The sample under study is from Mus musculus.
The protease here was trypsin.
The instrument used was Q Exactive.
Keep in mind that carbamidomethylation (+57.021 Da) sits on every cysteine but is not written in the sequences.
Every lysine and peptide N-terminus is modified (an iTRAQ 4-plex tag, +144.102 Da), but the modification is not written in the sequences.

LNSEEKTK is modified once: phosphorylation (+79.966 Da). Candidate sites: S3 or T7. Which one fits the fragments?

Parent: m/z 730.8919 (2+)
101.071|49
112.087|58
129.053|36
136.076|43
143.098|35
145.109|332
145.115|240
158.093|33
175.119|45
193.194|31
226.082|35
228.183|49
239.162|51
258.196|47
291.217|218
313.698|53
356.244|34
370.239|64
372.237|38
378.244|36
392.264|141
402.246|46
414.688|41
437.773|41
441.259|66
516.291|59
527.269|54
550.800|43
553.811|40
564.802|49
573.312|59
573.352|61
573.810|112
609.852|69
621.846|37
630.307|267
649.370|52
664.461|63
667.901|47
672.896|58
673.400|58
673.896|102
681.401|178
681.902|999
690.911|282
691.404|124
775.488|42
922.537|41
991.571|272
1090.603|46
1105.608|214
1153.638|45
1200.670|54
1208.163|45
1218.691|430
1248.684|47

S3 fits y(2) at 392.264, y(3) at 664.461 and y(5) at 922.537; the alternative, T7, fails to. The modification sits at S3, so the peptide is LNS[+79.9663]EEKTK.

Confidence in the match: 0.99
Identified fragments: 291.217 (y(1)); 392.264 (y(2)); 664.461 (y(3)); 922.537 (y(5)); 258.196 (b(1)); 372.237 (b(2)); 775.488 (y(4)-H2O); 991.571 (y(6)-H3PO4); 1105.608 (y(7)-H3PO4); 441.259 (b(3)-H3PO4); 681.902 (prec-H3PO4²⁺); 145.109 (tag ion)